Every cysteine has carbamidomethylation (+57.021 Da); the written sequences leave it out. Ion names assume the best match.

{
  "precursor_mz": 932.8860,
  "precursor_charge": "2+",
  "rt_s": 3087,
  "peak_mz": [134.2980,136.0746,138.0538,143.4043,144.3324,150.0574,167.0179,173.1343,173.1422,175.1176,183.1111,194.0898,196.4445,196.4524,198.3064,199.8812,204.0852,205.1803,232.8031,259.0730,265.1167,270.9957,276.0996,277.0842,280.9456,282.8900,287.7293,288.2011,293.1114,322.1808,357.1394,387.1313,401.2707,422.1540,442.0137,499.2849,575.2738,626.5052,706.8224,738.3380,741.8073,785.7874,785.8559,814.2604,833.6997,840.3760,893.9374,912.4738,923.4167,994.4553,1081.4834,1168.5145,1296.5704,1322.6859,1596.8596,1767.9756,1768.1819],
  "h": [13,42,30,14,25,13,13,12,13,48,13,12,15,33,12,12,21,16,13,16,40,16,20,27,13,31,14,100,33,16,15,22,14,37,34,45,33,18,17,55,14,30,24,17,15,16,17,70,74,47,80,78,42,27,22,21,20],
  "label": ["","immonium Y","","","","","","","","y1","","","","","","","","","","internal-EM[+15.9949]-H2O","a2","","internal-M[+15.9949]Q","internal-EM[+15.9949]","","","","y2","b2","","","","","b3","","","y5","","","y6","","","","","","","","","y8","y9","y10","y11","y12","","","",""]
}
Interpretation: YEEM[+15.9949]QSSAGQYGDDLR (0.99)
Mods: oxidation on M4
Chemical formula: C76H113N21O32S
Mass error: -0.4 ppm
Explained intensity: 48%
Bond coverage: 11 of 15
Measured neutral mass: 1863.757 Da

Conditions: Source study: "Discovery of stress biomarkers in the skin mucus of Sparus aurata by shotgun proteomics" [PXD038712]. Origin (species): Sparus aurata. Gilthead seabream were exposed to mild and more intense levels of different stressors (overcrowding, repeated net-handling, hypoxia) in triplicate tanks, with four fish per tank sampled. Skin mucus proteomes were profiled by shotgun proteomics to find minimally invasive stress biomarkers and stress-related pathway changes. Sample conditions: material: skin mucus; treatment: hypoxia. Enzyme: trypsin. The instrument in this experiment was Q Exactive.